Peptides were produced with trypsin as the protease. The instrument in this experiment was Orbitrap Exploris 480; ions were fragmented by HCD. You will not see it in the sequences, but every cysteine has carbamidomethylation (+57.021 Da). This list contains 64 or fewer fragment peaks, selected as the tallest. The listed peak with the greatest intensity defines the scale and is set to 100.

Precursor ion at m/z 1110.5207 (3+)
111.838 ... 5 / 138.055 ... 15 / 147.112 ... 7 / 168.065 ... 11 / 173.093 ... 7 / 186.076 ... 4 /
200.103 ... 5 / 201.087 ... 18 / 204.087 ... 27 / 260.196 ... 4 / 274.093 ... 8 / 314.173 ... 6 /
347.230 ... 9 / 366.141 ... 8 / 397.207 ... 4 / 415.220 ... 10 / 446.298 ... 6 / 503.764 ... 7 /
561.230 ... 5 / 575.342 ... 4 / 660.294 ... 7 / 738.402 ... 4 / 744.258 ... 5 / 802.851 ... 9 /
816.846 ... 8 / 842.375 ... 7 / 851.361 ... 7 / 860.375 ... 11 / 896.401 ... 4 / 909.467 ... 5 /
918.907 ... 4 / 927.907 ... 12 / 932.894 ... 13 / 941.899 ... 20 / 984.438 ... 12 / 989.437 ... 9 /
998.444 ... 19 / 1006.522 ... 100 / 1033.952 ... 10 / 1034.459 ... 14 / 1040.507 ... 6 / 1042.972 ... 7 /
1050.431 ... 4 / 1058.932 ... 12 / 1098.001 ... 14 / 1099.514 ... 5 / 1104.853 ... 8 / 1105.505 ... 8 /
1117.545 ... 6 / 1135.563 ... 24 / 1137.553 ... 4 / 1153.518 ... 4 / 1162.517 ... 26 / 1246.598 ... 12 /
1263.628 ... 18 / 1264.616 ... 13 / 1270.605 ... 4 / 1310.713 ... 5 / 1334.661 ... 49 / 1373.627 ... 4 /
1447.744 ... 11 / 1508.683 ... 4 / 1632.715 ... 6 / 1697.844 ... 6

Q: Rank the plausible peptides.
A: AEITFDDHKN(+0.98)GSCGVSYIAQEPGNYEVSIK
Match probability: 85%

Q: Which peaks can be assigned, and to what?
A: 147.11: y1; 173.09: a2; 200.10: AQ internal; 201.09: b2; 260.20: y2; 314.17: b3; 347.23: y3; 397.21: b4-H2O; 415.22: b4; 446.30: y4; 503.76: y9++; 561.23: PGNYE internal; 575.34: y5; 738.40: y6; 816.85: b15++; 851.36: b16-H2O++; 860.38: b16++; 909.47: y8; 932.89: b17-H2O++; 941.90: b17++; 989.44: b18-H2O++; 998.44: b18++; 1006.52: y9; 1033.95: b19++; 1034.46: b19++ isotope; 1098.00: b20++; 1104.85: precursor-NH3+++; 1117.55: y10-H2O; 1135.56: y10; 1153.52: b21-H2O++; 1162.52: b21++; 1246.60: y11-NH3; 1263.63: y11; 1334.66: y12; 1447.74: y13; 1508.68: y27++; 1632.72: b15; 1697.84: y15

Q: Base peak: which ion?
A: The ion y9 gives the peak at m/z 1006.522; it corresponds to the last 9 residues (PGNYEVSIK), charge 1+.

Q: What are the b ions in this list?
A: b2, b3, b4, b15, b16, b17, b18, b19, b20 and b21.